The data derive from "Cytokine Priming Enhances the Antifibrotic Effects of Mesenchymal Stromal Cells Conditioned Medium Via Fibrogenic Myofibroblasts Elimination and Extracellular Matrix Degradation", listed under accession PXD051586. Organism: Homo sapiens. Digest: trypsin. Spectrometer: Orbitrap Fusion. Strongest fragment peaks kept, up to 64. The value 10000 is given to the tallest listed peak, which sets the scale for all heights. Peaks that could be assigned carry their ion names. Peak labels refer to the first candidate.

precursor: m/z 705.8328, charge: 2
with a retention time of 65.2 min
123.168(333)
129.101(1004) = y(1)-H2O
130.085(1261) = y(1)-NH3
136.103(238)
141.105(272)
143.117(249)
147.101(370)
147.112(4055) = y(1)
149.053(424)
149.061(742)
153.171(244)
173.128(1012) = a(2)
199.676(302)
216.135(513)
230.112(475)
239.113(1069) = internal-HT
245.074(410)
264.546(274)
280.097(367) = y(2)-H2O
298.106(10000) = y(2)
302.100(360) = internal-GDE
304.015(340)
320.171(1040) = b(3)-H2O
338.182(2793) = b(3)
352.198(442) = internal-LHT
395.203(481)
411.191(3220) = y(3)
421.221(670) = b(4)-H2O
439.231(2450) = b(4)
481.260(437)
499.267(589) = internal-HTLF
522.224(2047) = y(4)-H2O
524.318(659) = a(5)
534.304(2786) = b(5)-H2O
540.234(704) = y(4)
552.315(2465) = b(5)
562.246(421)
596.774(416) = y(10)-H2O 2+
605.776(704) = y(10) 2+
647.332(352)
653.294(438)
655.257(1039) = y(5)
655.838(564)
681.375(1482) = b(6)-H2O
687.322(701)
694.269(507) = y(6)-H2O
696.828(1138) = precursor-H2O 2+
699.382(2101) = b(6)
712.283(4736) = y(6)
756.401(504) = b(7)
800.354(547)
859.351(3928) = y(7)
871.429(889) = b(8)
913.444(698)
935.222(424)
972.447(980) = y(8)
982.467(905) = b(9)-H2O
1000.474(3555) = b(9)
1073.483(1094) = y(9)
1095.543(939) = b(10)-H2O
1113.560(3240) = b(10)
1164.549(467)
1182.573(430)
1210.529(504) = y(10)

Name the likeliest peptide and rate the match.
- SLHTLFGDELC[Trioxidation]K - 90%